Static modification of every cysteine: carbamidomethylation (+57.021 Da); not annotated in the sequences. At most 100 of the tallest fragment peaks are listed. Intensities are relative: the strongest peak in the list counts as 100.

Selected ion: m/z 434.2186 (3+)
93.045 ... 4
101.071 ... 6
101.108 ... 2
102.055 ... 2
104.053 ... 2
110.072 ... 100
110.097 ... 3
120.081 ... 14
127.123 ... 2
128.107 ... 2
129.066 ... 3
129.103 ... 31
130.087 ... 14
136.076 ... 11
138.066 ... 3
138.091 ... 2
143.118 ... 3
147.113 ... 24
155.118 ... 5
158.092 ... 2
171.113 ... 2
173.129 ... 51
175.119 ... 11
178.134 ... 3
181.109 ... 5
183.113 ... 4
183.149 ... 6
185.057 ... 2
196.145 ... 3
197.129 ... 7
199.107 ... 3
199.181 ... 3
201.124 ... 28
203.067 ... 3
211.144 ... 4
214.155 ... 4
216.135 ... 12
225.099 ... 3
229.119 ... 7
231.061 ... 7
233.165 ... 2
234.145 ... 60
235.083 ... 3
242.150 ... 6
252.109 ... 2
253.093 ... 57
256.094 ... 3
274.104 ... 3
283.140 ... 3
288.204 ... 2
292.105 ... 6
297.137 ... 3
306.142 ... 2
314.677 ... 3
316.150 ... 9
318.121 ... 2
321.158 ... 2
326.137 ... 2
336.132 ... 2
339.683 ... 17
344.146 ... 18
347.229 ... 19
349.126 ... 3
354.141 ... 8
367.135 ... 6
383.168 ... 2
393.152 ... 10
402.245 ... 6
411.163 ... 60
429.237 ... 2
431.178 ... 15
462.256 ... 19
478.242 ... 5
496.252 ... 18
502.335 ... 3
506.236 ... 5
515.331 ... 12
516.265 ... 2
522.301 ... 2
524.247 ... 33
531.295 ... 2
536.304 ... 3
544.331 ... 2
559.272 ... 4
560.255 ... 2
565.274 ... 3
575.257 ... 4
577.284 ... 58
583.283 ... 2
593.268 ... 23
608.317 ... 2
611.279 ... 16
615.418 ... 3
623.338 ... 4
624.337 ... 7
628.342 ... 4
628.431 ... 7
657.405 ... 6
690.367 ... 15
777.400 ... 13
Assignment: HDTGLSLDDISK - 0.99
PTMs: none; Calculated mass: 1299.6307 Da; Precursor error: +2.5 ppm; Explained intensity: 76%; Bond coverage: 10 of 11
Peaks accounted for: 101.108 -> imm. K | 110.072 -> imm. H | 129.103 -> y1-H2O+ | 130.087 -> y1-NH3+ | 143.118 -> internal GL-CO | 147.113 -> y1+ | 171.113 -> internal GL | 173.129 -> internal LS-CO | 183.113 -> internal LS-H2O | 201.124 -> internal LS | 203.067 -> internal DD-CO | 216.135 -> y2-H2O+ | 225.099 -> a2+ | 229.119 -> internal LD | 231.061 -> internal DD | 234.145 -> y2+ | 235.083 -> b2-H2O+ | 253.093 -> b2+ | 256.094 -> internal DTG-H2O | 274.104 -> internal DTG | 297.137 -> b6-H2O++ | 306.142 -> b6++ | 316.150 -> internal SLD | 336.132 -> b3-H2O+ | 344.146 -> internal LDD | 347.229 -> y3+ | 354.141 -> b3+ | 383.168 -> a4+ | 393.152 -> b4-H2O+ | 411.163 -> b4+ | 429.237 -> internal LSLD | 431.178 -> internal SLDD | 462.256 -> y4+ | 496.252 -> a5+ | 506.236 -> b5-H2O+ | 516.265 -> y10-NH3++ | 524.247 -> b5+ | 559.272 -> y5-H2O+ | 560.255 -> y5-NH3+ | 577.284 -> y5+ | 583.283 -> a6+ | 593.268 -> b6-H2O+ | 611.279 -> b6+ | 690.367 -> y6+ | 777.400 -> y7+

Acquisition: Digestion of the proteins employed trypsin. The spectra were recorded with HCD fragmentation.